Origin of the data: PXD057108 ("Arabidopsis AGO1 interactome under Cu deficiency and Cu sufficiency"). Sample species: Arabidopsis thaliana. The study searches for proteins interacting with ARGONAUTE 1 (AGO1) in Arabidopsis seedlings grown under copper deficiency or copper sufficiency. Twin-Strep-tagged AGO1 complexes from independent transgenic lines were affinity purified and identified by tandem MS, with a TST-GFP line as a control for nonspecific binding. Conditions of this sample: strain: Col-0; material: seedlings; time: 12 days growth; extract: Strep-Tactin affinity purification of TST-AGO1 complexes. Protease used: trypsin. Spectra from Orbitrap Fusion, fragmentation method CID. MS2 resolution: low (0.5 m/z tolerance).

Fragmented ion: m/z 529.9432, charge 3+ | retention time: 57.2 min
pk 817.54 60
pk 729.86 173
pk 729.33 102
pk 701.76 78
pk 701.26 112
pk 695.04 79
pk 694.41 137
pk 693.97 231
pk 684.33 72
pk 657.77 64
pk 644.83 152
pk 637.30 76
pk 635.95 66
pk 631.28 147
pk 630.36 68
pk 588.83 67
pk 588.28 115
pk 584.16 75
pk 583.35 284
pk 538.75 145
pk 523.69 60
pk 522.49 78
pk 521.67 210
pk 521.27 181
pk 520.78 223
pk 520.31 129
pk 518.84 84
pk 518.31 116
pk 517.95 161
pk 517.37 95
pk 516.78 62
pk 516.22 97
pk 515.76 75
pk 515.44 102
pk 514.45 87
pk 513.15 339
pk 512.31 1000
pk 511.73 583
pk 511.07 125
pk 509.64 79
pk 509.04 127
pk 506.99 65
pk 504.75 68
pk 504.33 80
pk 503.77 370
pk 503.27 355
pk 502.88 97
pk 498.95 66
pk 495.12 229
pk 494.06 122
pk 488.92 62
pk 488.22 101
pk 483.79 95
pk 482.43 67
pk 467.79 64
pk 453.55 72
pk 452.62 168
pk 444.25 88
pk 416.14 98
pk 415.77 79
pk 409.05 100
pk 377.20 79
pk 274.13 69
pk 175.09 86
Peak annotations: 175.09 -> y1, 274.13 -> y2, 631.28 -> y5, 817.54 -> y6, 452.62 -> y7(2+), 503.27 -> y8(2+), 538.75 -> y9(2+), 588.28 -> y10(2+), 644.83 -> y11(2+), 701.26 -> y12(2+), 512.31 -> b5, 583.35 -> b6, 684.33 -> b7, 657.77 -> b12(2+), 513.15 -> b5 13C, 584.16 -> b6 13C
Sequence: ADILVATSWDNQVR (prob. 99%)
Mods: none | Theoretical neutral mass: 1586.8053 Da | Precursor error: +1.6 ppm | Matched intensity: 36% | Cleavages seen: 10 of 13 | Protein's organism: Arabidopsis thaliana | Measured neutral mass: 1586.808 Da